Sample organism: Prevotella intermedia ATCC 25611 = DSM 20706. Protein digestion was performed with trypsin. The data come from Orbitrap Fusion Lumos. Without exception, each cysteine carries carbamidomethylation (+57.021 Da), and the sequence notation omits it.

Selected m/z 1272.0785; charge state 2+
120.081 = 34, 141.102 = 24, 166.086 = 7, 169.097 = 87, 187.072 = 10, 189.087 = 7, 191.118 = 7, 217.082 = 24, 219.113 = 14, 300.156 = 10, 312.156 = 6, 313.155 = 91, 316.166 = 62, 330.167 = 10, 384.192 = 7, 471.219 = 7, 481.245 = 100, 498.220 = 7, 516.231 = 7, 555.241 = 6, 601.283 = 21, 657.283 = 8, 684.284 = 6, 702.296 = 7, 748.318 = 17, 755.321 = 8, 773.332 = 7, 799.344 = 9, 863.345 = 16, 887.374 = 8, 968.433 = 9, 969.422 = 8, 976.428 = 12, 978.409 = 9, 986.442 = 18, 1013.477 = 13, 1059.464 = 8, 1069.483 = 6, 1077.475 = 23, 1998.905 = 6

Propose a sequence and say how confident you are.
SELGEGEANVTLDM[+15.9949]KEDEVPAFF
Confidence: almost certain
Alternatives: nothing close

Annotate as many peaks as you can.
166.086: y1
313.155: y2
384.192: y3
481.245: y4
217.082: b2
330.167: b3
516.231: b5
702.296: b7
773.332: b8
887.374: b9
986.442: b10
312.156: b3-18
498.220: b5-18
555.241: b6-18
684.284: b7-18
755.321: b8-18
968.433: b10-18
969.422: b10-17
1069.483: b11-18
1998.905: b19-64
189.087: a2
141.102: internal PA-28
169.097: internal PA
187.072: internal GE
191.118: internal AF-28
219.113: internal AF
300.156: internal ELG
316.166: internal PAF
120.081: imm. F

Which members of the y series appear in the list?
y1, y2, y3 and y4.

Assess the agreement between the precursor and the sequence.
The calculated m/z equals 1272.0783; accordingly, the error equals +0.1 ppm.

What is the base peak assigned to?
m/z 481.245 is due to y4, that is, the last 4 residues (PAFF), charge 1+.